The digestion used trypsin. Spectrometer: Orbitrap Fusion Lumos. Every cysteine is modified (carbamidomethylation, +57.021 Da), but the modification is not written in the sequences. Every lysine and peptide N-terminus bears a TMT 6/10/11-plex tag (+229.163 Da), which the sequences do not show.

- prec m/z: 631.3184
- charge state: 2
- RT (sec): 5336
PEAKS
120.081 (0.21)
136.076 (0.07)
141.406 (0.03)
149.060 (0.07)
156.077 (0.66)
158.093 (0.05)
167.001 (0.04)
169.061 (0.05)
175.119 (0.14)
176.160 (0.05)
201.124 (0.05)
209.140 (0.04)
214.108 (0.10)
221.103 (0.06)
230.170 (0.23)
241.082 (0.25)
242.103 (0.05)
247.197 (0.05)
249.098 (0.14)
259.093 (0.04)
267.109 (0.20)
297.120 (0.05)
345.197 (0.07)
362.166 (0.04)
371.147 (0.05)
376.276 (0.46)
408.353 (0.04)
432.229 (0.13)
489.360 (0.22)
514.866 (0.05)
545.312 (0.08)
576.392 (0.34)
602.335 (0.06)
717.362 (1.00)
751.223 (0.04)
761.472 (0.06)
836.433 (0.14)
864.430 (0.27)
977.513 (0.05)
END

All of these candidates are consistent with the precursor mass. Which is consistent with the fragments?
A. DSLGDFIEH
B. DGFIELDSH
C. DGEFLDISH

A; DSLGDFIEH. For the b and y ions, the match counts are 8 for A, 2 for B and 2 for C.

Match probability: 99%
Assignments: 120.081 -> F immonium, 156.077 -> y1, 201.124 -> internal SL, 230.170 -> intact tag, 267.109 -> y2-H2O, 345.197 -> b1, 432.229 -> b2, 545.312 -> b3, 602.335 -> b4, 717.362 -> b5, 836.433 -> a6, 864.430 -> b6, 977.513 -> b7